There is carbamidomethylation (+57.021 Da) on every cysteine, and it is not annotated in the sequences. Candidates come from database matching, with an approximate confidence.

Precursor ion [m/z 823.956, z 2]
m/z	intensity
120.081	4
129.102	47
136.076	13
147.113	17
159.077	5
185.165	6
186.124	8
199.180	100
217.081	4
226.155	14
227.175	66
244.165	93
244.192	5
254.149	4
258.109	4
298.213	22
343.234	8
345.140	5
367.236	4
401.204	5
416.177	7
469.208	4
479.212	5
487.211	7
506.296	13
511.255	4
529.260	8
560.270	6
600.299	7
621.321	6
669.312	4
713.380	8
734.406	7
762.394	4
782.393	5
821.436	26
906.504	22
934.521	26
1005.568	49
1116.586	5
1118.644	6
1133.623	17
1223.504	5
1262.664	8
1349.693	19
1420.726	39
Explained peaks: 147.11 -> y(1) +K; 244.17 -> y(2) +P; 343.23 -> y(3) +V; 506.30 -> y(4) +Y; 621.32 -> y(5) +D; 734.41 -> y(6) +L; 821.44 -> y(7) +S; 934.52 -> y(8) +L; 1005.57 -> y(9) +A; 1133.62 -> y(10) +Q; 1262.66 -> y(11) +E; 1349.69 -> y(12) +S; 1420.73 -> y(13) +A; 227.18 -> b(2) +II; 298.21 -> b(3) +A; 713.38 -> b(7); 129.10 -> y(1)-H2O; 226.16 -> y(2)-H2O; 1116.59 -> y(10)-NH3; 367.24 -> b(4)-H2O; 199.18 -> a(2); 159.08 -> int. AS; 217.08 -> int. SE; 258.11 -> int. EQ; 345.14 -> int. SEQ; 401.20 -> int. IASE; 416.18 -> int. ASEQ; 479.21 -> int. SLDY; 136.08 -> Y immonium
Putative IDs:
1. IIASEQALSLDYVPK - 99%
Modified residues: none; Formula: C75H123N17O24; Calculated mass: 1645.8927 Da; Intensity explained: 85%; Bonds covered: 13 of 14; Source protein: Dihydrolipoyl dehydrogenase (RAM_11050, A0A9R0NU49); Location: 155-169; Taxon: Amycolatopsis mediterranei

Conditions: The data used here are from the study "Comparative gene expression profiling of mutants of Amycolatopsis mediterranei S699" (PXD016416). The biological material was derived from Amycolatopsis mediterranei S699. Proteome profiling compares wild type Amycolatopsis mediterranei S699 with the mutant DCO#34, which produces 24-desmethylrifamycin B, at 42 h and 96 h of growth to study how rifamycin and its analog are made. A strain that does not produce the analog serves as negative control. Sample details: material: cells. The proteins had been digested by trypsin. The instrument in this experiment was Q Exactive.